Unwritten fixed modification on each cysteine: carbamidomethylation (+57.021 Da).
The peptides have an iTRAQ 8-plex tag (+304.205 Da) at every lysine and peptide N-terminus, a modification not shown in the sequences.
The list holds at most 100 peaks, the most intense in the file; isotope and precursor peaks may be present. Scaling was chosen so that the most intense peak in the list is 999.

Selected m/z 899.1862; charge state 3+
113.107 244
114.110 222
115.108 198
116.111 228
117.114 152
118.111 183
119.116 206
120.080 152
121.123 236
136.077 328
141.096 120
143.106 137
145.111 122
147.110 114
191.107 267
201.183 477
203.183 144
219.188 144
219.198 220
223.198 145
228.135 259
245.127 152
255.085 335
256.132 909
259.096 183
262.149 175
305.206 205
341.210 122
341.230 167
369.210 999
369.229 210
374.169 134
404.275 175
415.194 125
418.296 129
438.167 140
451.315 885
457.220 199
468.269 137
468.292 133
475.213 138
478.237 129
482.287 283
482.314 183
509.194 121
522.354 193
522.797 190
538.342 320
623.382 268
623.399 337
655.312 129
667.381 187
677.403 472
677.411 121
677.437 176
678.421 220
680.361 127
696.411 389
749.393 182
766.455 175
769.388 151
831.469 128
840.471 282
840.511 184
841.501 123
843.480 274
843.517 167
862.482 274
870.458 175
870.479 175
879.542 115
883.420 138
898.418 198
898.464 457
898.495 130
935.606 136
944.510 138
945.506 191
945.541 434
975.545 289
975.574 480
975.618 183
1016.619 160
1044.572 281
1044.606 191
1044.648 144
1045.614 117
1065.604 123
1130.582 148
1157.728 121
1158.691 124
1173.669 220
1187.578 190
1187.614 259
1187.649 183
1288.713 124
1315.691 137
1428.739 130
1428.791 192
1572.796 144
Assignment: TGANTLLPTPFETLAQITAK, strong, 90%
Mods: only the fixed ones | Chemical formula: C108[13C]14H203N29[15N]2O36 | Precursor error: -1.8 ppm | Matched intensity: 19% | Backbone bonds with an ion: 7 of 19 | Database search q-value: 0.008 | Residues the ladder does not order: T1-L6, P8-T9, P10-L14, A15-I17
What each peak is: reporter = 113.11, reporter = 114.11, reporter = 115.11, reporter = 116.11, reporter = 117.11, reporter = 118.11, reporter = 119.12, reporter = 121.12, y1 = 451.32, y6^2 = 468.29, y2 = 522.35, y3 = 623.40, b6 = 862.48, b7 = 975.57, b9 = 1173.67

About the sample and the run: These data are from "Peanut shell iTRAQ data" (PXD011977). The biological material was derived from Arachis hypogaea. The sample: run type: fraction series; material: shell; extract: high-pH reversed-phase peptide fraction; itraq channels: mixed treatment conditions. Proteins were cut into peptides with trypsin. Instrument used: TripleTOF 5600.